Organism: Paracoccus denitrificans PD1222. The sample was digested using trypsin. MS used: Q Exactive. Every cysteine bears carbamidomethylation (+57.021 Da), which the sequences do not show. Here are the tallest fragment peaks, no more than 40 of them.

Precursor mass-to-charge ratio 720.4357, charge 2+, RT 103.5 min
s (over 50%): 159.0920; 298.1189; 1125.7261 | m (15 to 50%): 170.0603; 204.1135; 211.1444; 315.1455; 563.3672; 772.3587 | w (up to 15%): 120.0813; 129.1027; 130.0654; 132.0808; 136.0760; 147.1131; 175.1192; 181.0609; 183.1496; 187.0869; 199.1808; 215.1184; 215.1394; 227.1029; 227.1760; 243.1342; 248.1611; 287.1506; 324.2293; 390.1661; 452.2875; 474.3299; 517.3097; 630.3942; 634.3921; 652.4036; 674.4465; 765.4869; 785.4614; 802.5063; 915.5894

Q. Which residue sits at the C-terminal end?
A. K, that is, lysine.

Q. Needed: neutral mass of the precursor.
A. Take the m/z, subtract 1.00728, multiply what remains by 2, and you get 1438.857 Da.

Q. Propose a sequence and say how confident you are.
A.
1. WQPLLQTVILTK (prob. 99%)

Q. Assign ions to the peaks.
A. 129.1027 (y1-H2O+) | 147.1131 (y1+) | 159.0920 (W immonium) | 183.1496 (internal-PL-CO) | 199.1808 (internal-LL-CO) | 211.1444 (internal-PL) | 215.1394 (internal-LT) | 227.1760 (internal-LL) | 248.1611 (y2+) | 287.1506 (a2+) | 298.1189 (b2-NH3+) | 315.1455 (b2+) | 324.2293 (internal-PLL) | 452.2875 (internal-QPLL) | 474.3299 (y4+) | 563.3672 (y10++) | 652.4036 (internal-PLLQTV) | 674.4465 (y6+) | 802.5063 (y7+) | 915.5894 (y8+) | 1125.7261 (y10+)

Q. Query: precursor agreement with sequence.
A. Since the calculated m/z is 720.4347, the error works out to +1.4 ppm.

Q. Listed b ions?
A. b2.

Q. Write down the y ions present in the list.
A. y1, y2, y4, y6, y7, y8 and y10.